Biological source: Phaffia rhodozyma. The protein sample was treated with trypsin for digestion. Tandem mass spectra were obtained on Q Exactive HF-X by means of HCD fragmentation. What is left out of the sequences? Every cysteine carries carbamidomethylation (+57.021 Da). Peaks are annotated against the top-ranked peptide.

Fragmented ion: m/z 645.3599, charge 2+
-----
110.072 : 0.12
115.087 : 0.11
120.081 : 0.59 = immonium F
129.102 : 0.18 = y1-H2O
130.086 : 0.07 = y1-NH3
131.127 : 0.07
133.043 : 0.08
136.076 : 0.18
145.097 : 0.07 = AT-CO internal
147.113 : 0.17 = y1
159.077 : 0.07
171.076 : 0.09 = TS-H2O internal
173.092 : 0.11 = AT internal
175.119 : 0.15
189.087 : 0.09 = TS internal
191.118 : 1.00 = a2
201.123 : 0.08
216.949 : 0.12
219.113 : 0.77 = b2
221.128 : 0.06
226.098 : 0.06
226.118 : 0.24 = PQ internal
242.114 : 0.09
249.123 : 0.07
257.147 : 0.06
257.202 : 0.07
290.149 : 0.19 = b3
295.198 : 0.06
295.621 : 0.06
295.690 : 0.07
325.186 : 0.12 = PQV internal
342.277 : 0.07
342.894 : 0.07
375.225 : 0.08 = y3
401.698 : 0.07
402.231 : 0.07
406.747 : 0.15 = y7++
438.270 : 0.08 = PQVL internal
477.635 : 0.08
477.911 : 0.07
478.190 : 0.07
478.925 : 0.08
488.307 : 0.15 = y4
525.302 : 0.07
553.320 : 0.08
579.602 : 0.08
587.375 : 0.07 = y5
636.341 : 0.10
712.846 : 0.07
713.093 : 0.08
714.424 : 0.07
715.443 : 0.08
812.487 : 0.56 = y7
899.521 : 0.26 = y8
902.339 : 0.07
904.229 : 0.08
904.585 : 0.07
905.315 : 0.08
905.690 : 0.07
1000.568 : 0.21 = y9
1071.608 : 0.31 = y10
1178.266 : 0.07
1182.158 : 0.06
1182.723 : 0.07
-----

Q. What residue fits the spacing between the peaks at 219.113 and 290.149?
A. Difference 71.036, in line with alanine (A) (residue mass 71.037).

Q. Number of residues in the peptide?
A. Residue count: 12.

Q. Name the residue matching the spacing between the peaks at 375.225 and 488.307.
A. The separation is 113.082, consistent with leucine or isoleucine (L/I) at residue mass 113.084.

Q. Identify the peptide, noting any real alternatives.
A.
1) AFATSPQVLVEK | near certain, 99%

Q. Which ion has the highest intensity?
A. Ion: a2. m/z: 191.118. Corresponds to the first 2 residues (AF), charge 1+, minus CO.

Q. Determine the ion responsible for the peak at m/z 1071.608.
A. The ion y10 gives the peak at m/z 1071.608; it corresponds to the last 10 residues (ATSPQVLVEK), charge 1+.

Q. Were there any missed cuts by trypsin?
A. Missed cleavages: none.